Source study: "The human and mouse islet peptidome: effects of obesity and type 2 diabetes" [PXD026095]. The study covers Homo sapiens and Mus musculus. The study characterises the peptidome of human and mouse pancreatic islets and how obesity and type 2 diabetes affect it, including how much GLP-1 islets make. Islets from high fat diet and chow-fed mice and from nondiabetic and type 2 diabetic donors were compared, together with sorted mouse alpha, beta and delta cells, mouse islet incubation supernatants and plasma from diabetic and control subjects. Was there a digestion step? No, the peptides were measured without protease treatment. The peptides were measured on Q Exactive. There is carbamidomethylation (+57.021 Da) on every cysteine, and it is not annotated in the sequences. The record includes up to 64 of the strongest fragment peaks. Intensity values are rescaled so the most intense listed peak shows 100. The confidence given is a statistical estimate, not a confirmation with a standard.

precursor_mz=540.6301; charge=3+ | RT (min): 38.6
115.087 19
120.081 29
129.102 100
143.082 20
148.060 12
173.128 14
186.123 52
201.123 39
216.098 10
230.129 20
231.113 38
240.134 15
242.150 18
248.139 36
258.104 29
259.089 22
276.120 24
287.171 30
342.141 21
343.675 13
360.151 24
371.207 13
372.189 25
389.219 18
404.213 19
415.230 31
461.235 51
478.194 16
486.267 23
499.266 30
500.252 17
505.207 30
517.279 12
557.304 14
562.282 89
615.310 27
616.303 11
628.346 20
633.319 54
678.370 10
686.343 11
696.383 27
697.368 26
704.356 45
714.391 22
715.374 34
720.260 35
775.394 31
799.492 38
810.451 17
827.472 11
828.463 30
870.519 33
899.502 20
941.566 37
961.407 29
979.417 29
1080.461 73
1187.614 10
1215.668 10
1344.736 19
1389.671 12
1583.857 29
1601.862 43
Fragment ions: internal AA-CO (115.087) | F immonium (120.081) | internal AA (143.082) | y1 (148.060) | internal SL-CO (173.128) | internal GK (186.123) | internal SL (201.123) | internal LQ (242.150) | a2 (248.139) | y2 (276.120) | internal TGK (287.171) | y7-H2O(2+) (343.675) | b3-H2O (371.207) | b3-NH3 (372.189) | b3 (389.219) | y3 (404.213) | internal TGKQ (415.230) | y4 (461.235) | b4-H2O (499.266) | b4-NH3 (500.252) | b4 (517.279) | y5 (562.282) | y6-H2O (615.310) | b5-NH3 (628.346) | y6 (633.319) | y7-H2O (686.343) | y7 (704.356) | b6-H2O (714.391) | b6-NH3 (715.374) | y8 (775.394) | b7-H2O (827.472) | b7-NH3 (828.463) | b8-NH3 (899.502) | y13 (1344.736)
Putative peptide: QFLQKSLAAATGKQE
Assignment confidence: 99%
Mods: none
Calculated mass: 1618.8679 Da
Mass error: +0.4 ppm
Intensity explained: 53%
Bonds covered: 11 of 14
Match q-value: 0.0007
Protein: Somatostatin (Sst, P60041)
Location: 33-47
Observed mass: 1618.868 Da
Order taken from the database: Q1-F2, K5-L7